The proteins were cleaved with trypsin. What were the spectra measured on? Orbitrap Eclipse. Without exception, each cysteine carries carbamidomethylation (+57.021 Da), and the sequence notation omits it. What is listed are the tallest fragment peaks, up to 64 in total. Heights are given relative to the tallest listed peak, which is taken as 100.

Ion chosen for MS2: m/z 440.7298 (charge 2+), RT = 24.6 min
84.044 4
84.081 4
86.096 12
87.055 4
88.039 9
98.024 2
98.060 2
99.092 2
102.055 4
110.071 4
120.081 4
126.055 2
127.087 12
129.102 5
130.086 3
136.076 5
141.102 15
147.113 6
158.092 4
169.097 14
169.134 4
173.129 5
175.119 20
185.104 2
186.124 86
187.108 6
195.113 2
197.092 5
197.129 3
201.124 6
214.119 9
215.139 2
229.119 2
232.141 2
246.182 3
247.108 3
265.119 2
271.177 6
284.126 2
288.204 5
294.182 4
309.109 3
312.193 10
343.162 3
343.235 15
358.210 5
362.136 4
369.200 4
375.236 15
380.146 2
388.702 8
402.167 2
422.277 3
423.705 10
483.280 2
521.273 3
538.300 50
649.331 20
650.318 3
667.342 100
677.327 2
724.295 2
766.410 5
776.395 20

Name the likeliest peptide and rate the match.
NVEYSIR - 99%

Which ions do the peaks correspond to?
667.34 y5, 186.12 a2, 538.30 y4, 649.33 y5-H2O, 175.12 y1, 375.24 y3, 86.10 immonium L/I, 214.12 b2, 201.12 internal SI, 271.18 y2-NH3, 197.09 b2-NH3, 288.20 y2, 358.21 y3-NH3, 173.13 internal SI-CO, 766.41 y6, 136.08 immonium Y, 102.06 immonium E, 84.04 immonium E-H2O, 158.09 y1-NH3, 87.06 a1, 362.14 internal EYS-H2O, 650.32 y5-NH3, 343.16 b3, 521.27 y4-NH3, 229.12 internal VE, 380.15 internal EYS

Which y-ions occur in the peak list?
y1, y2, y3, y4, y5 and y6.

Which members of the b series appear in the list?
b2 and b3.

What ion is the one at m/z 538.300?
Peak at m/z 538.300, assigned y4: the last 4 residues (YSIR), charge 1+.